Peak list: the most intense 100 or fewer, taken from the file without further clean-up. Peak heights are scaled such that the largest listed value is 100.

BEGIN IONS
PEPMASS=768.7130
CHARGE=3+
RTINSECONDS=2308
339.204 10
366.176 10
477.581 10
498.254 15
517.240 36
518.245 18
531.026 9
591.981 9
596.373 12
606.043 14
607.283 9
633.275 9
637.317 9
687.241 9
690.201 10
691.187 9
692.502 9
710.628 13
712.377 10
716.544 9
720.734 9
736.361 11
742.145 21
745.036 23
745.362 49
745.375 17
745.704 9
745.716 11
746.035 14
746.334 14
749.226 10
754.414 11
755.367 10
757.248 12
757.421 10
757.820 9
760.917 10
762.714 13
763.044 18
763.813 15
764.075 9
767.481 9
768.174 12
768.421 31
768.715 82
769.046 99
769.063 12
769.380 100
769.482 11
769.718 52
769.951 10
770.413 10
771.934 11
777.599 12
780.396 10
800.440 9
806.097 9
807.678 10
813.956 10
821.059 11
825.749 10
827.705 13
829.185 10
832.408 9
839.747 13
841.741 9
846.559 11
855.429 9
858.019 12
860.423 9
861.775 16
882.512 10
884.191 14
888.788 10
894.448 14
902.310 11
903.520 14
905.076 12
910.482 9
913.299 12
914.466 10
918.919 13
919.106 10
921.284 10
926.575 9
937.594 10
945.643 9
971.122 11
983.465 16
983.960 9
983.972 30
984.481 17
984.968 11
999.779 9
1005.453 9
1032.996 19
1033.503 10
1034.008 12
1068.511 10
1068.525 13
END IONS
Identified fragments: {"517.240": "y4", "745.362": "y6", "498.254": "y8 2+", "983.465": "y16 2+", "1032.996": "y17 2+", "1068.525": "y18 2+", "745.036": "y19 3+", "339.204": "b4", "780.396": "b14 2+", "894.448": "b16 2+", "762.714": "parent-H2O 3+", "768.715": "parent 3+", "518.245": "y4 iso1", "745.375": "y19 3+ iso1", "745.704": "y19 3+ iso2", "746.035": "y19 3+ iso3", "763.044": "parent-H2O 3+ iso1", "769.046": "parent 3+ iso1", "769.380": "parent 3+ iso2", "769.718": "parent 3+ iso3", "983.960": "y16 2+ iso1", "983.972": "y16 2+ iso1", "984.481": "y16 2+ iso2", "1033.503": "y17 2+ iso1", "1034.008": "y17 2+ iso2"}
Proposed sequence: APAVGQFWHVTDLHLDPTYH [90%]
Modified residues: none
Formula: C108H150N28O29
Calculated monoisotopic mass: 2303.1124 Da
Precursor mass error: +2.1 ppm
Bond coverage: 7 of 19
Measured neutral mass: 2303.117 Da

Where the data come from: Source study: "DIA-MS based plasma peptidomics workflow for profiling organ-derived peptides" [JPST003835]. Species sampled: Mus musculus. Recorded for this sample: material: hippocampus; extract: endogenous peptide extract. The peptides were measured without protease digestion. These spectra were measured on timsTOF HT.